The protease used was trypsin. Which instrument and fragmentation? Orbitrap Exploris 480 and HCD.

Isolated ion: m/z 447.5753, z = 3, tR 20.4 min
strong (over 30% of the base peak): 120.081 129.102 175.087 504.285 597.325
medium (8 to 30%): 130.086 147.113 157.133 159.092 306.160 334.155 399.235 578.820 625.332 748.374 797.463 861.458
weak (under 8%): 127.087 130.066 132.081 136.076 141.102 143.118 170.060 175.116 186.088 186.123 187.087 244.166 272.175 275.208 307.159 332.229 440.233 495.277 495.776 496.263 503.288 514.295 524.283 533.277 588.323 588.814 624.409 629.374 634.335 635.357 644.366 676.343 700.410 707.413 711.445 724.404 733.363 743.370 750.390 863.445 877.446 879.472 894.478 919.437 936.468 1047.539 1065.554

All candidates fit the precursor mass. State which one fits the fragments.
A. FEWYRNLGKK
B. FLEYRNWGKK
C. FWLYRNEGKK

Candidate C: FWLYRNEGKK. Matching b and y ions: 4 for A, 4 for B and 7 for C.

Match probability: 0.99
Fragment ions: imm(F) = 120.081, y8^2+ = 504.285, y9^2+ = 597.325, y1-H2O = 129.102, a2 = 306.160, y1 = 147.113, y1-NH3 = 130.086, imm(W) = 159.092, b2 = 334.155, y8-NH3^2+ = 495.776, y8-H2O^2+ = 495.277, y9-NH3^2+ = 588.814, y7 = 894.478, imm(Y) = 136.076, y3 = 332.229, internal-GK = 186.123, y2 = 275.208, y7-NH3 = 877.446, y9-H2O^2+ = 588.323